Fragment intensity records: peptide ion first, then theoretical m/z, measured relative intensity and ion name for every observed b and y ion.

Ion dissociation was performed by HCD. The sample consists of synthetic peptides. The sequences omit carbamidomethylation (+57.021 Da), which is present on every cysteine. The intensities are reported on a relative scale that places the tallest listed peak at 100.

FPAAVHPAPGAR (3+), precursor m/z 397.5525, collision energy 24
522.29,100 <y11++>
473.76,87 <y10++>
400.23,52 <y4+>
568.32,41 <y6+>
284.66,34 <y6++>
396.21,17 <b8++>
438.25,17 <y9++>
353.19,13 <y7++>
623.33,13 <b6+>
245.13,12 <b2+>
312.17,8 <b6++>
175.12,8 <y1+>
705.38,8 <y7+>
486.27,6 <b5+>
360.70,5 <b7++>
402.73,4 <y8++>
200.62,3 <y4++>
303.18,3 <y3+>
387.20,3 <b4+>

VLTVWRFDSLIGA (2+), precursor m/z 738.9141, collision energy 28
1217.67,100 <b10+>
260.16,26 <y3+>
1104.58,26 <b9+>
213.16,24 <b2+>
1264.67,23 <y11+>
147.08,19 <y2+>
1064.55,19 <y9+>
552.80,16 <b9++>
314.21,13 <b3+>
1330.75,13 <b11+>
1017.55,10 <b8+>
609.34,8 <b10++>
1163.62,7 <y10+>
755.46,5 <b6+>
878.47,5 <y8+>
902.52,3 <b7+>
413.28,2 <b4+>
509.28,2 <b8++>
665.88,2 <b11++>
694.39,2 <b12++>
373.24,1 <y4+>
1377.75,1 <y12+>
460.28,1 <y5+>
599.36,1 <b5+>
722.37,1 <y7+>
1387.77,1 <b12+>

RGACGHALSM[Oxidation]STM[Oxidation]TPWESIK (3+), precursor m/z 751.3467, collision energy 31
320.14,100 <b6++>
355.66,83 <b7++>
147.11,61 <y1+>
412.20,58 <b8++>
759.40,40 <y6+>
1195.57,24 <y10+>
639.28,22 <b6+>
710.32,20 <b7+>
455.72,20 <b9++>
1007.49,20 <y8+>
860.45,20 <y7+>
823.40,20 <b8+>
347.23,19 <y3+>
529.24,16 <b10++>
1057.47,16 <b10+>
476.27,12 <y4+>

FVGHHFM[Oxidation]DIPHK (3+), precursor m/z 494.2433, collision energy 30
617.79,100 <y10++>
667.33,33 <y11++>
381.22,25 <y3+>
520.75,20 <y8++>
247.14,19 <b2+>
147.11,19 <y1+>
589.28,11 <y9++>
284.17,8 <y2+>
903.44,7 <y7+>
1040.50,7 <y8+>
599.28,7 <b10++>
578.28,5 <b5+>
550.75,5 <b9++>
756.37,5 <y6+>
452.22,4 <y7++>
1100.50,2 <b9+>
436.70,2 <b7++>
441.22,2 <b4+>

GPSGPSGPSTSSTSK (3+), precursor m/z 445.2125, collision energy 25
540.24,100 <b7+>
509.26,89 <y5+>
697.34,74 <y7+>
610.30,61 <y6+>
397.70,52 <y8++>
155.08,50 <b2+>
242.11,32 <b3+>
422.22,26 <y4+>
234.14,21 <y2+>
305.66,19 <y6++>
724.33,18 <b9+>
518.25,17 <y11++>
299.14,17 <b4+>
147.11,13 <y1+>

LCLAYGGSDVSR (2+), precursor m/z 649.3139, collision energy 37
274.12,100 <b2+>
840.38,85 <y8+>
911.42,78 <y9+>
677.32,73 <y7+>
1024.51,63 <y10+>
361.22,42 <y3+>
175.12,26 <y1+>
387.21,22 <b3+>
620.30,13 <y6+>
678.33,12 <b6+>
262.15,8 <y2+>
1184.54,6 <y11+>
458.24,5 <b4+>
476.25,4 <y4+>
822.38,4 <b8+>
563.28,3 <y5+>
621.31,2 <b5+>

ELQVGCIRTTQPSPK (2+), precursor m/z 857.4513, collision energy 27
244.17,100 <y2+>
1286.65,73 <b11+>
1470.74,66 <b13+>
428.25,56 <y4+>
736.39,48 <y13++>
1244.64,43 <y11+>
371.19,31 <b3+>
792.93,30 <y14++>
1343.71,24 <y12+>
1471.77,19 <y13+>
672.36,16 <y12++>
147.11,11 <y1+>
622.82,10 <y11++>
956.50,9 <b8+>
1158.59,8 <b10+>
914.51,7 <y8+>
1187.62,7 <y10+>
470.26,6 <b4+>
243.13,5 <b2+>
758.40,4 <y7+>
1027.59,4 <y9+>
735.87,4 <b13++>
331.20,4 <y3+>
527.28,3 <b5+>
657.36,3 <y6+>
643.83,3 <b11++>
556.31,3 <y5+>

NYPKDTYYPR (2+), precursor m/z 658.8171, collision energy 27
520.26,100 <y8++>
1039.52,51 <y8+>
814.37,17 <y6+>
601.80,12 <y9++>
278.11,9 <b2+>
699.35,8 <y5+>
471.74,6 <y7++>
942.47,5 <y7+>
272.17,3 <y2+>
598.30,3 <y4+>
375.17,2 <b3+>
435.24,2 <y3+>
618.29,2 <b5+>
175.12,2 <y1+>
1045.46,1 <b8+>
882.40,1 <b7+>
1202.58,1 <y9+>

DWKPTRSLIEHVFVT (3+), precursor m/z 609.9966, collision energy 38
110.07,100 <immonium H>
682.36,66 <b11++>
613.83,30 <b10++>
120.07,30 <y1+>
1226.65,16 <b10+>
302.11,12 <b2+>
731.89,10 <b12++>
219.13,6 <y2+>
479.27,5 <y8++>
549.31,4 <b9++>
366.19,4 <y6++>
1097.61,4 <b9+>
602.33,3 <y5+>
492.77,3 <b8++>
984.53,2 <b8+>
430.21,2 <b3+>
699.89,1 <y12++>
805.43,1 <b13++>
651.36,1 <y11++>
436.22,1 <b7++>
600.84,1 <y10++>
392.71,1 <b6++>

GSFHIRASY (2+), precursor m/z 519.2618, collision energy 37
609.34,100 <y5+>
746.39,76 <y6+>
373.70,73 <y6++>
496.25,40 <y4+>
182.08,15 <y1+>
893.46,14 <y7+>
349.69,12 <b6++>
429.19,10 <b4+>
447.24,9 <y7++>
269.11,7 <y2+>
145.06,6 <b2+>
428.72,5 <b8++>
490.75,4 <y8++>
542.27,3 <b5+>
385.21,3 <b7++>
698.37,2 <b6+>
856.44,2 <b8+>
340.15,1 <y3+>
769.41,1 <b7+>
980.49,1 <y8+>

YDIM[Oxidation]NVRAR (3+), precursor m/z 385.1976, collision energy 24
495.76,100 <y8++>
438.25,57 <y7++>
381.71,13 <y6++>
279.10,8 <b2+>
308.19,2 <y5++>
175.12,1 <y1+>
246.16,1 <y2+>
251.17,1 <y4++>
615.37,1 <y5+>
392.18,1 <b3+>
201.63,1 <y3++>
402.26,1 <y3+>

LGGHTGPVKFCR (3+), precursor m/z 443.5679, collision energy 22
608.31,100 <y11++>
579.80,24 <y10++>
482.22,21 <y3+>
482.76,13 <y8++>
432.23,9 <y7++>
610.31,9 <y4+>
719.38,8 <b8+>
551.28,6 <y9++>
305.66,6 <y4++>
171.11,5 <b2+>
365.19,3 <b4+>
424.24,3 <b9++>
523.26,3 <b6+>
335.15,2 <y2+>
403.72,2 <y6++>
241.61,2 <y3++>
466.24,2 <b5+>
310.66,2 <b7++>
863.46,2 <y7+>
228.13,2 <b3+>
964.50,1 <y8+>
175.12,1 <y1+>
360.20,1 <b8++>
709.38,1 <y5+>
806.43,1 <y6+>
497.78,1 <b10++>
577.79,1 <b11++>
620.32,1 <b7+>
847.48,1 <b9+>
262.13,1 <b6++>